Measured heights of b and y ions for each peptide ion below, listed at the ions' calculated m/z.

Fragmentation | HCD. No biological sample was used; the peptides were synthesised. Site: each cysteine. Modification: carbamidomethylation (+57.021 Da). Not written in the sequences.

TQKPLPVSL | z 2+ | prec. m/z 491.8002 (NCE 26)
219.134/100 (y_2);764.466/51 (b_7);230.114/26 (b_2);
333.203/25 (b_6 2+);753.487/25 (y_7);132.102/21 (y_1);
568.345/20 (b_5);415.255/19 (y_4);426.253/19 (b_8 2+);
382.737/14 (b_7 2+);851.499/11 (b_8);625.392/7 (y_6);
358.208/5 (b_3);665.398/3 (b_6);318.202/2 (y_3);
455.261/2 (b_4);441.276/1 (y_8 2+);881.545/1 (y_8)

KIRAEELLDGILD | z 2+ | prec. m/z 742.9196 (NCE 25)
619.859/100 (b_11 2+);676.401/68 (b_12 2+);563.317/34 (b_10 2+);
247.129/23 (y_2);1238.710/13 (b_11);953.578/9 (b_8);
1068.605/9 (b_9);534.806/8 (b_9 2+);1125.626/7 (b_10);
417.234/5 (y_4);840.494/4 (b_7);477.293/3 (b_8 2+);
532.261/2 (y_5);645.345/2 (y_6);727.410/2 (b_6);
598.367/1 (b_5);758.429/1 (y_7)

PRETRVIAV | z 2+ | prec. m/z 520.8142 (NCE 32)
658.425/100 (y_6);189.123/75 (y_2);462.275/75 (b_8 2+);
383.204/64 (b_3);320.680/55 (b_5 2+);118.086/48 (y_1);
426.756/36 (b_7 2+);787.467/32 (y_7);254.161/30 (b_2);
370.214/23 (b_6 2+);484.251/11 (b_4)

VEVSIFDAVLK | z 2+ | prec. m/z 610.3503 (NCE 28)
229.118/100 (b_2);991.582/70 (y_9);892.514/64 (y_8);
692.398/36 (y_6);805.482/18 (y_7);328.187/14 (b_3);
1120.625/8 (y_10);415.219/6 (b_4);496.295/6 (y_9 2+);
545.329/6 (y_5);260.197/4 (y_2);430.302/4 (y_4);
147.113/3 (y_1);359.265/2 (y_3);403.245/2 (y_7 2+);
528.303/2 (b_5)

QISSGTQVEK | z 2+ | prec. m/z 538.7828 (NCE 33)
835.416/100 (y_8);661.352/44 (y_6);147.113/36 (y_1);
748.384/32 (y_7);276.155/18 (y_2);375.224/16 (y_3);
503.282/10 (y_4);604.330/9 (y_5);948.500/9 (y_9);
242.150/8 (b_2)

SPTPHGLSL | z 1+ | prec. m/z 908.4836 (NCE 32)
623.351/100 (y_6);690.357/33 (b_7);526.298/30 (y_5);
520.251/24 (b_5);577.273/19 (b_6);777.389/16 (b_8);
724.399/11 (y_7);286.140/6 (b_3);821.452/6 (y_8);
185.092/5 (b_2);219.134/3 (y_2);383.193/2 (b_4)

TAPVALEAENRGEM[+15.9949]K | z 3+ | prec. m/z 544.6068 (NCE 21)
730.364/100 (y_13 2+);173.092/27 (b_2);632.304/15 (y_11 2+);
681.838/8 (y_12 2+)

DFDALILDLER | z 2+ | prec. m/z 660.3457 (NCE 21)
758.441/100 (y_6);645.357/91 (y_5);562.251/62 (b_5);
449.167/57 (b_4);871.525/48 (y_7);675.335/47 (b_6);
532.273/43 (y_4);378.130/38 (b_3);1057.589/31 (y_9);
942.562/17 (y_8);263.103/14 (b_2);417.246/10 (y_3);
788.419/10 (b_7);304.162/9 (y_2)

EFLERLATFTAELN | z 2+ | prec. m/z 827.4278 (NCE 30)
1408.711/100 (b_12);246.145/95 (y_2);133.061/84 (y_1);
859.467/49 (b_7);1107.583/46 (b_9);960.515/36 (b_8);
1279.668/36 (b_11);1208.631/31 (b_10);604.819/23 (b_10 2+);
277.118/19 (b_2);788.430/14 (b_6);640.338/12 (b_11 2+);
675.346/12 (b_5);547.272/10 (y_5);1521.795/9 (b_13);
375.187/8 (y_3);446.225/8 (y_4);704.859/8 (b_12 2+);
554.295/6 (b_9 2+);390.202/5 (b_3);480.761/5 (b_8 2+);
1264.653/4 (y_11)

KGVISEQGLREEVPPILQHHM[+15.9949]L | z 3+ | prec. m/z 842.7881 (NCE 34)
416.196/100 (y_3);713.388/85 (b_13 2+);663.854/67 (b_12 2+);
285.192/50 (b_3);551.297/42 (y_9 2+);866.983/40 (b_16 2+);
398.276/37 (b_4);553.255/37 (y_4);761.915/37 (b_14 2+);
279.137/33 (y_2);1101.587/33 (y_9);987.555/31 (b_18 2+);
923.525/29 (b_17 2+);1425.770/29 (b_13);1326.701/27 (b_12);
186.124/25 (b_2);1065.044/25 (y_18 2+);1121.586/23 (y_19 2+);
810.441/21 (b_15 2+);1004.535/21 (y_8);1199.631/21 (y_21 2+);
1056.084/17 (b_19 2+);794.398/13 (y_6);799.431/13 (b_8);
912.515/12 (b_9);502.771/10 (y_8 2+);614.351/10 (b_6);
681.314/10 (y_5);892.977/8 (y_15 2+);907.482/8 (y_7);
1200.656/8 (y_10)

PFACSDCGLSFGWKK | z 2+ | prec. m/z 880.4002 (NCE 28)
758.340/100 (y_13 2+);316.166/71 (b_3);1515.672/71 (y_13);
245.128/57 (b_2);831.874/57 (y_14 2+);1082.545/57 (y_9);
1284.604/57 (y_11);1444.635/57 (y_12);678.255/43 (b_6);
752.409/43 (y_6);275.208/29 (y_2);476.196/29 (b_4);
518.309/29 (y_4);665.377/29 (y_5);722.821/29 (y_12 2+);
922.515/29 (y_8);1197.572/29 (y_10);147.113/14 (y_1)

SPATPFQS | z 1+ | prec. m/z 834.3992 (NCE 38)
256.129/100 (b_3);185.092/74 (b_2);234.108/63 (y_2);
478.230/38 (y_4);357.177/26 (b_4);381.177/22 (y_3);
106.050/5 (y_1)